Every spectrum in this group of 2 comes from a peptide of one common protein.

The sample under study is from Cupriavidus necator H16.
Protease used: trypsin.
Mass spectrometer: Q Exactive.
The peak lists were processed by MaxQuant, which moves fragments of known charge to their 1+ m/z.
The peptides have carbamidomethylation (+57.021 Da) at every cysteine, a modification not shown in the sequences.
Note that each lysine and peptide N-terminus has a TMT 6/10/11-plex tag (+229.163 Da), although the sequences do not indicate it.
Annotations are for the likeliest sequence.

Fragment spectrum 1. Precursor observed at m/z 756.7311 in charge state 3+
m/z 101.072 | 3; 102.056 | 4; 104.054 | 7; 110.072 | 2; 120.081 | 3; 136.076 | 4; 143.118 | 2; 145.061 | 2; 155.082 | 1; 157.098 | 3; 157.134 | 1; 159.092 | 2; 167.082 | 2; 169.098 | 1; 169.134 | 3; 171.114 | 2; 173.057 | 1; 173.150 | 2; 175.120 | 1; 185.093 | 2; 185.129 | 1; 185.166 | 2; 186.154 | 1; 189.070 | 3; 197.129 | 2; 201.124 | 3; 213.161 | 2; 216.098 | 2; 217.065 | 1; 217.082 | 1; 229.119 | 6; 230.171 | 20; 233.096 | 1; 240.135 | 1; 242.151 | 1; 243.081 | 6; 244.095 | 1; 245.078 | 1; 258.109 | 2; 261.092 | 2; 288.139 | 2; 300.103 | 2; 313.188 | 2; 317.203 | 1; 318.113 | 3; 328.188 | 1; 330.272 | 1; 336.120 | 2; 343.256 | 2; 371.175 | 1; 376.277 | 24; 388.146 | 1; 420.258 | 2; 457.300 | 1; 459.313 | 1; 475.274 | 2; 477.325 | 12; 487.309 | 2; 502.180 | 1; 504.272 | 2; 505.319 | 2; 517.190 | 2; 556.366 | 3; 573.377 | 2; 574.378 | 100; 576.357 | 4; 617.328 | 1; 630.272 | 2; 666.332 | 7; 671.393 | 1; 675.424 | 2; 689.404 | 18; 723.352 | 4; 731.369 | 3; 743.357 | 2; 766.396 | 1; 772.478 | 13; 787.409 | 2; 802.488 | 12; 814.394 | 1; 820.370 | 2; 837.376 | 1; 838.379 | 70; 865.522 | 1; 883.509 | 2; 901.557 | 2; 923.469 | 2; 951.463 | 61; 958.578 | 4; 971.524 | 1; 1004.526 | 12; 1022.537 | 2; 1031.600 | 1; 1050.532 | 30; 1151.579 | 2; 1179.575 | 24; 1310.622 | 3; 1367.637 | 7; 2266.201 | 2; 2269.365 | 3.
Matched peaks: 376.277 -> y1 | 477.325 -> y2 | 574.378 -> y3 | 689.404 -> y4 | 802.488 -> y5 | 901.557 -> y6 | 958.578 -> y7 | 317.203 -> b1 | 666.332 -> b4 | 723.352 -> b5 | 838.379 -> b6 | 951.463 -> b7 | 1050.532 -> b8 | 1179.575 -> b9 | 1310.622 -> b10 | 1367.637 -> b11 | 459.313 -> y2-H2O | 556.366 -> y3-H2O | 671.393 -> y4-H2O | 820.370 -> b6-H2O | 475.274 -> a3 | 923.469 -> a7 | 1022.537 -> a8 | 1151.579 -> a9 | 145.061 -> int(GD-CO) | 157.098 -> int(GV) | 173.057 -> int(GD) | 185.166 -> int(LV-CO) | 189.070 -> int(MG) | 201.124 -> int(DL-CO) | 213.161 -> int(LV) | 229.119 -> int(DL) | 233.096 -> int(EM-CO) | 243.081 -> int(EM-H2O) | 261.092 -> int(EM) | 288.139 -> int(MGV) | 300.103 -> int(EMG-H2O) | 318.113 -> int(EMG) | 328.188 -> int(DLV) | 336.120 -> int(YGD) | 102.056 -> Imm-E | 104.054 -> Imm-M | 136.076 -> Imm-Y | 230.171 -> whole tag
ID: SGEYGDLVEMGVLDPTK
P(correct): 99%
Other contenders: none in contention

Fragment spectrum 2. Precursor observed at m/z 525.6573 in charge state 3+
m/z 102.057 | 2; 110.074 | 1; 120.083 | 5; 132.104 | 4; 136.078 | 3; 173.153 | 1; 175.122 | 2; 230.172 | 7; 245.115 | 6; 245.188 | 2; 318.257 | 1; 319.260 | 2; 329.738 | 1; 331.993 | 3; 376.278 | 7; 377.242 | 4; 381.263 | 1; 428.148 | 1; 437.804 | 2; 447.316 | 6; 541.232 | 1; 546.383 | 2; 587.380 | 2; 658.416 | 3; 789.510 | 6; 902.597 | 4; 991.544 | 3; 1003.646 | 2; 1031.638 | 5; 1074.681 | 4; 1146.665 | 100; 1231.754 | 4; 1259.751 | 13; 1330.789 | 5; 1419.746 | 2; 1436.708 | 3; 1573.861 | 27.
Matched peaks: 132.104 -> y1 | 245.188 -> y2 | 329.738 -> b2++ | 789.510 -> b3 | 902.597 -> b4 | 1031.638 -> b5 | 1146.665 -> b6 | 1259.751 -> b7 | 1330.789 -> b8 | 1003.646 -> a5 | 1231.754 -> a7 | 230.172 -> whole tag
ID: KAMLEDIAIL
P(correct): 99%
Other contenders: none in contention

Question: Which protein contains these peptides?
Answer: Chaperonin GroEL (groEL, Q0KDR7).

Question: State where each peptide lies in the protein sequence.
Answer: KAMLEDIAIL (286-295), SGEYGDLVEMGVLDPTK (482-498).

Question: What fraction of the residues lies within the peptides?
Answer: Out of 547 residues, 27; that is 5%.